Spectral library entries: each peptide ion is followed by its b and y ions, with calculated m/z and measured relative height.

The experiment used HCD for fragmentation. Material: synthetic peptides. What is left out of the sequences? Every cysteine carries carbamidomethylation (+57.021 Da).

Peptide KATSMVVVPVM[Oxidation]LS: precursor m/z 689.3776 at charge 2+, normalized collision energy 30
<pre>
200.1394 (0.02) = b2
219.1339 (0.21) = y2
301.1870 (0.03) = b3
359.2018 (0.02) = b7^2
366.1693 (0.22) = y3
408.7360 (0.09) = b8^2
457.2624 (0.30) = b9^2
465.2378 (0.02) = y4
506.7966 (0.04) = b10^2
519.2595 (0.06) = b5
562.2905 (0.45) = y5
580.3143 (0.03) = b11^2
618.3279 (0.20) = b6
661.3589 (0.09) = y6
717.3964 (0.38) = b7
816.4648 (1.00) = b8
913.5176 (0.04) = b9
990.5363 (0.07) = y9
1012.5859 (0.23) = b10
1159.6213 (0.12) = b11
</pre>

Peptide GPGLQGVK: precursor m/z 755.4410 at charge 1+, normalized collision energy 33
<pre>
147.1128 (0.33) = y1
155.0815 (0.19) = b2
212.1030 (0.65) = b3
303.2027 (0.67) = y3
325.1870 (0.43) = b4
431.2613 (1.00) = y4
453.2456 (0.58) = b5
510.2671 (0.36) = b6
544.3453 (0.35) = y5
601.3668 (0.30) = y6
609.3355 (0.63) = b7
698.4196 (0.25) = y7
</pre>

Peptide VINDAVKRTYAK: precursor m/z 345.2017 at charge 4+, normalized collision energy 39
<pre>
147.1128 (1.00) = y1
213.1598 (0.14) = b2
218.1499 (0.44) = y2
381.2133 (0.19) = y3
433.2664 (0.16) = y7^2
468.7849 (0.22) = y8^2
638.3621 (0.78) = y5
766.4570 (0.72) = y6
865.5254 (0.44) = y7
</pre>

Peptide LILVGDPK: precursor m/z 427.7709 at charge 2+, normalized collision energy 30
<pre>
147.1128 (0.05) = y1
227.1754 (0.35) = b2
244.1656 (1.00) = y2
340.2595 (0.07) = b3
359.1925 (0.01) = y3
416.2140 (0.11) = y4
515.2824 (0.18) = y5
628.3665 (0.67) = y6
741.4505 (0.06) = y7
</pre>

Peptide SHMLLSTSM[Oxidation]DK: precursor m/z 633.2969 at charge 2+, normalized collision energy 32
<pre>
147.1128 (0.05) = y1
225.0982 (1.00) = b2
262.1397 (0.06) = y2
356.1387 (0.53) = b3
409.1751 (0.04) = y3
469.2228 (0.17) = b4
496.2072 (0.06) = y4
582.3068 (0.07) = b5
589.7808 (0.07) = y10^2
597.2549 (0.06) = y5
669.3389 (0.02) = b6
684.2869 (0.18) = y6
797.3710 (0.19) = y7
910.4550 (0.20) = y8
1041.4955 (0.28) = y9
</pre>

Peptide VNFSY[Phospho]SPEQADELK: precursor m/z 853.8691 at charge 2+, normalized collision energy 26
<pre>
147.1128 (0.08) = y1
214.1186 (1.00) = b2
260.1969 (0.14) = y2
361.1870 (0.39) = b3
389.2395 (0.10) = y3
448.2191 (0.14) = b4
504.2664 (0.19) = y4
575.3035 (0.23) = y5
673.7792 (0.11) = y11^2
691.2487 (0.11) = b5
703.3621 (0.17) = y6
747.3134 (0.79) = y12^2
778.2808 (0.06) = b6
804.3349 (0.22) = y13^2
832.4047 (0.11) = y7
929.4575 (0.88) = y8
1016.4895 (1.00) = y9
1259.5192 (0.47) = y10
1346.5511 (0.67) = y11
1493.6196 (0.18) = y12
</pre>

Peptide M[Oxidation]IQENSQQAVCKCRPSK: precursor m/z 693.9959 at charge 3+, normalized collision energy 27
<pre>
261.1267 (0.18) = b2
331.1976 (0.02) = y3
388.2158 (0.01) = y6^2
389.1853 (0.08) = b3
468.2311 (0.03) = y7^2
487.2987 (0.01) = y4
517.7653 (0.01) = y8^2
518.2279 (0.03) = b4
553.2839 (0.02) = y9^2
617.3132 (0.03) = y10^2
632.2708 (0.01) = b5
647.3293 (0.03) = y5
681.3425 (0.04) = y11^2
724.8585 (0.10) = y12^2
775.4243 (0.01) = y6
781.8799 (0.22) = y13^2
846.4012 (0.44) = y14^2
910.4305 (1.00) = y15^2
935.4550 (0.06) = y7
966.9725 (0.09) = y16^2
1034.5234 (0.02) = y8
1105.5605 (0.02) = y9
1233.6190 (0.01) = y10
</pre>

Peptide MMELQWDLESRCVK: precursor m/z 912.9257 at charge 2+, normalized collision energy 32
<pre>
147.1128 (0.25) = y1
263.0883 (0.84) = b2
392.1308 (1.00) = b3
505.2149 (0.30) = b4
649.3450 (0.29) = y5
717.3639 (0.25) = y11^2
778.3876 (0.23) = y6
781.8852 (0.25) = y12^2
891.4717 (0.64) = y7
1006.4986 (0.59) = y8
1192.5779 (0.82) = y9
1320.6365 (0.54) = y10
1433.7206 (0.20) = y11
</pre>

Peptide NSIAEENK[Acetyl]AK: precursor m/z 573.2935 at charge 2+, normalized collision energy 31
<pre>
147.1128 (0.03) = y1
202.0822 (0.31) = b2
218.1499 (0.03) = y2
315.1663 (0.26) = b3
316.1741 (0.02) = y5^2
386.2034 (0.03) = b4
388.2554 (0.05) = y3
416.2140 (0.02) = y7^2
472.7560 (0.02) = y8^2
502.2984 (0.10) = y4
631.3409 (0.18) = y5
760.3835 (0.32) = y6
831.4207 (1.00) = y7
944.5048 (0.20) = y8
1031.5367 (0.02) = y9
</pre>

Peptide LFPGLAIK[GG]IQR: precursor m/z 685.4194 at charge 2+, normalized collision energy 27
<pre>
175.1190 (0.01) = y1
261.1598 (0.03) = b2
303.1775 (0.01) = y2
416.2616 (0.02) = y3
528.3181 (0.01) = b5
555.3431 (1.00) = y9^2
599.3552 (0.01) = b6
628.8773 (0.04) = y10^2
658.3995 (0.04) = y4
771.4835 (0.04) = y5
842.5207 (0.05) = y6
955.6047 (0.01) = y7
1012.6262 (0.03) = y8
1109.6790 (0.11) = y9
</pre>

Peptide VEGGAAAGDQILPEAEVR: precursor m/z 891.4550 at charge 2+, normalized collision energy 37
<pre>
175.1190 (0.17) = y1
229.1183 (0.10) = b2
274.1874 (0.31) = y2
286.1397 (0.03) = b3
343.1612 (0.03) = b4
403.2299 (0.05) = y3
414.1983 (0.08) = b5
474.2671 (0.26) = y4
485.2354 (0.08) = b6
556.2725 (0.05) = b7
603.3097 (0.04) = y5
613.2940 (0.01) = b8
700.3624 (1.00) = y6
728.3210 (0.01) = b9
813.4465 (0.42) = y7
856.3795 (0.02) = b10
926.5306 (0.19) = y8
1054.5891 (0.32) = y9
1169.6161 (0.10) = y10
1226.6376 (0.44) = y11
1297.6747 (0.31) = y12
1368.7118 (0.16) = y13
1439.7489 (0.02) = y14
1496.7704 (0.01) = y15
1553.7919 (0.06) = y16
</pre>

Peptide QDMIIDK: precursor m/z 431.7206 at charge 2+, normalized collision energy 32
<pre>
147.1128 (0.57) = y1
244.0928 (0.22) = b2
262.1397 (1.00) = y2
310.1778 (0.02) = y5^2
375.1333 (0.06) = b3
375.2238 (0.72) = y3
488.2173 (0.02) = b4
488.3079 (0.34) = y4
619.3484 (0.25) = y5
716.3284 (0.02) = b6
734.3753 (0.09) = y6
</pre>

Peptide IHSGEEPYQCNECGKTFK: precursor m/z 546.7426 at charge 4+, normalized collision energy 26
<pre>
147.1128 (0.05) = y1
251.1503 (0.16) = b2
262.6268 (0.03) = b5^2
294.1812 (0.03) = y2
327.1481 (0.08) = b6^2
338.1823 (0.03) = b3
370.6916 (0.03) = y6^2
375.6745 (0.36) = b7^2
381.8356 (0.03) = y9^3
395.2289 (0.04) = y3
424.5218 (0.08) = y10^3
435.2129 (0.03) = y7^2
457.2061 (0.03) = b8^2
492.2344 (0.09) = y8^2
511.2271 (1.00) = y12^3
521.2354 (0.03) = b9^2
524.2463 (0.37) = b5
572.2497 (0.67) = y9^2
580.3453 (0.04) = y5
636.2790 (0.85) = y10^2
653.2889 (0.98) = b6
717.8107 (0.41) = y11^2
740.3760 (0.05) = y6
750.3417 (0.12) = b7
766.3370 (0.64) = y12^2
869.4186 (0.02) = y7
895.3796 (0.05) = y14^2
913.4050 (0.10) = b8
983.4615 (0.04) = y8
1143.4922 (0.01) = y9
</pre>

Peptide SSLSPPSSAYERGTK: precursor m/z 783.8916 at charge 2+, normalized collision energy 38
<pre>
147.1128 (0.03) = y1
175.0713 (0.19) = b2
288.1554 (0.16) = b3
305.1819 (0.03) = y3
375.1874 (0.11) = b4
456.2327 (0.03) = y8^2
461.2831 (0.10) = y4
472.2402 (0.02) = b5
499.7487 (0.07) = y9^2
548.2751 (0.52) = y10^2
590.3256 (0.05) = y5
596.8015 (1.00) = y11^2
640.3175 (0.04) = y12^2
753.3890 (0.11) = y6
824.4261 (0.13) = y7
911.4581 (0.24) = y8
998.4902 (0.38) = y9
1095.5430 (0.92) = y10
1192.5957 (0.79) = y11
1262.6012 (0.02) = b12
1279.6277 (0.15) = y12
</pre>